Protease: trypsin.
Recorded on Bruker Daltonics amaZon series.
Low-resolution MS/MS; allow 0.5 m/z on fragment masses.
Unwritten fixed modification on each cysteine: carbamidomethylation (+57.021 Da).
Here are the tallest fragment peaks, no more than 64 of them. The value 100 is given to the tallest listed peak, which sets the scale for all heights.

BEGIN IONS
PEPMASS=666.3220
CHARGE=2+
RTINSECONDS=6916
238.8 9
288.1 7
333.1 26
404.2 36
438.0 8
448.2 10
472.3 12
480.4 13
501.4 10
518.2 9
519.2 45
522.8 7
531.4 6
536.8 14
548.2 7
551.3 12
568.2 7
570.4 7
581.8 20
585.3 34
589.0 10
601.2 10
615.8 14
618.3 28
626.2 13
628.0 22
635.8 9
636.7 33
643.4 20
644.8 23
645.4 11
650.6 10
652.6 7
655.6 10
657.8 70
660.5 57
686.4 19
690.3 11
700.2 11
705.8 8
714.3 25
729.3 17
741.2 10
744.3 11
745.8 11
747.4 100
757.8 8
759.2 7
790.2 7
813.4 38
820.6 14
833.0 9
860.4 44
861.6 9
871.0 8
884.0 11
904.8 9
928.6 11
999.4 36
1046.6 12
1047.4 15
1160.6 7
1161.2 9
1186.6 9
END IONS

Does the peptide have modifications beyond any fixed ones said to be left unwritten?
No, nothing to report.

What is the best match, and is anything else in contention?
GIDWLEVDAGEK (very strong, 99%)

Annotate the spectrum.
y3 333.1, y4 404.2, y5 519.2, y6 618.3, y7 747.4, y8 860.4, y9 1046.6, b4 472.3, b5 585.3, b6 714.3, b7 813.4, b9 999.4, y6-NH3 601.2, y7-H2O 729.3, b5-NH3 568.2, precursor-H2O²⁺ 657.8

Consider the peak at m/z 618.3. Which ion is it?
The peak at m/z 618.3 is assigned to y6, which represents the last 6 residues (VDAGEK), charge 1+.

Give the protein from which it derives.
Isocitrate dehydrogenase [NADP] (dsmv_0163, S7V2C8), residues 54 to 65.

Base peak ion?
Assignment for m/z 747.4: y7, i.e. the last 7 residues (EVDAGEK), charge 1+.